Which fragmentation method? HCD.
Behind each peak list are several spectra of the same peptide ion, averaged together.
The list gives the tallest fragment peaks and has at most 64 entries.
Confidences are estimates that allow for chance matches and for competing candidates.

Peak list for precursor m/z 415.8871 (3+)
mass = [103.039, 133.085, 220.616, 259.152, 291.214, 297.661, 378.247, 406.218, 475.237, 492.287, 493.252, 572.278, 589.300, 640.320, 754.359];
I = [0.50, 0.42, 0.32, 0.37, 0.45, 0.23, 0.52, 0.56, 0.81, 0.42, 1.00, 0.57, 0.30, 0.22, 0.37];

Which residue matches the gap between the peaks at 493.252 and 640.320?
A difference of 147.068 is observed; it matches phenylalanine (F), residue mass 147.068.

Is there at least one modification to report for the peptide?
Yes - an iTRAQ 4-plex tag on the N-terminus and an iTRAQ 4-plex tag on K8.

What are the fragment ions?
291.214 y1+ +K(itraq4); 378.247 y2+ +S; 492.287 y3+ +N; 259.152 b1+ +(itraq4)-N; 406.218 b2+ +F; 493.252 b3+ +S; 640.320 b4+ +F; 754.359 b5+ +N; 589.300 y4-NH3+; 475.237 b3-H2O+

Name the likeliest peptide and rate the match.
(itraq4)-NFSFNNSK(itraq4) (99%)

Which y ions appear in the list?
y1, y2 and y3.

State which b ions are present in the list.
b1, b2, b3, b4 and b5.

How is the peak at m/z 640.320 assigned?
m/z 640.320: b4+, the first 4 residues (NFSF), charge 1+.